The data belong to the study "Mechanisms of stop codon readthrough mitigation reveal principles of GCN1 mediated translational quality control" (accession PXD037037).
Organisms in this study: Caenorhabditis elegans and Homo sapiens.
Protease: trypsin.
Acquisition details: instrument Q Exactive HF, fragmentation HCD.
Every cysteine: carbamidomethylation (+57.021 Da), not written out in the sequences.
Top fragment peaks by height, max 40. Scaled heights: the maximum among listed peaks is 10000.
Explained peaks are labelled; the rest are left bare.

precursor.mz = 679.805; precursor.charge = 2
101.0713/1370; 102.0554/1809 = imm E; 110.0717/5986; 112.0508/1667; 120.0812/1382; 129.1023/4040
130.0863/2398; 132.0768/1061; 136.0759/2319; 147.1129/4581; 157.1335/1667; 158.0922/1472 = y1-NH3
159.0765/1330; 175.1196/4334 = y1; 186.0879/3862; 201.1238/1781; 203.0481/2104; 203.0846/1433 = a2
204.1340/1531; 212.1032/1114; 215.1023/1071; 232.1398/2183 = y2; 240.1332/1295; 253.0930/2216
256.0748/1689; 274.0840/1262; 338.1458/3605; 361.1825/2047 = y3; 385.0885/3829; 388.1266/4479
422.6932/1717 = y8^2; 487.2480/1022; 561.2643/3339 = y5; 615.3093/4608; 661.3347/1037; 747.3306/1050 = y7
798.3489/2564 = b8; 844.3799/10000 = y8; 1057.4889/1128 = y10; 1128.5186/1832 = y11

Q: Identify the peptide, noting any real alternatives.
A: M(+15.99)T(-18.01)ANVPADAEEGR
Conf.: probable

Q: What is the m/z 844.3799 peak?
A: The signal at m/z 844.3799 corresponds to y8, namely the last 8 residues (PADAEEGR), charge 1+.

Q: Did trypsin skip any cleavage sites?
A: No missed cleavages.

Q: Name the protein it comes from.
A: Plasma membrane proteolipid 3 (CELE_T23B3.2, P91491, Caenorhabditis elegans), residues 6 to 18.

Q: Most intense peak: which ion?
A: m/z 844.3799 is labelled y8, which refers to the last 8 residues (PADAEEGR), charge 1+.